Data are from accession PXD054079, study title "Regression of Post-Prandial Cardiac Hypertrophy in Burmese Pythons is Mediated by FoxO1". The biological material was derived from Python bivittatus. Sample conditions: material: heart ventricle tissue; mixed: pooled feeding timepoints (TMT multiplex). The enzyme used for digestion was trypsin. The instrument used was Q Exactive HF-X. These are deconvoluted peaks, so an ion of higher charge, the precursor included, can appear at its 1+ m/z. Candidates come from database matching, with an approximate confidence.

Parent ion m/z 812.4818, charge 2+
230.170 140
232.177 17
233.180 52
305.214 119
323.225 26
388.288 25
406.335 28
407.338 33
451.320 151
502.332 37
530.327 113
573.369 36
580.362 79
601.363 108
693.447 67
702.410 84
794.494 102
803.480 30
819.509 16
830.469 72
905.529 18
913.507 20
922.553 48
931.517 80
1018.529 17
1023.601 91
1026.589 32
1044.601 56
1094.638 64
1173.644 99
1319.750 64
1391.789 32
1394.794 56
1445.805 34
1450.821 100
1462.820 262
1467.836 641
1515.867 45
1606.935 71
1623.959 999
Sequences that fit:
  (tmtpro)-PQATQTLEK(tmtpro), very high
Mods: a TMTpro tag on the N-terminus and a TMTpro tag on K9 | Precursor mass error: +0.1 ppm | Source protein: Pleckstrin homology domain-containing family A member 7 isoform X1 (PLEKHA7, A0A9F5N3U3) | Protein positions: 146-154 | Taxon: Python bivittatus | Observed mass: 1622.949 Da | Stretches of unproven order: P1-Q2
Fragment matches:
ion	m/z
y1+	451.320
y2+	580.362
y3+	693.447
y4+	794.494
y5+	922.553
y6+	1023.601
y7+	1094.638
b2+	530.327
b3+	601.363
b4+	702.410
b5+	830.469
b6+	931.517
b7+	1044.601
b8+	1173.644
y5-NH3+	905.529
b6-H2O+	913.507
b7-H2O+	1026.589
a2+	502.332
a3+	573.369
parent-H2O++	803.480
parent+	1623.959
whole tag	305.214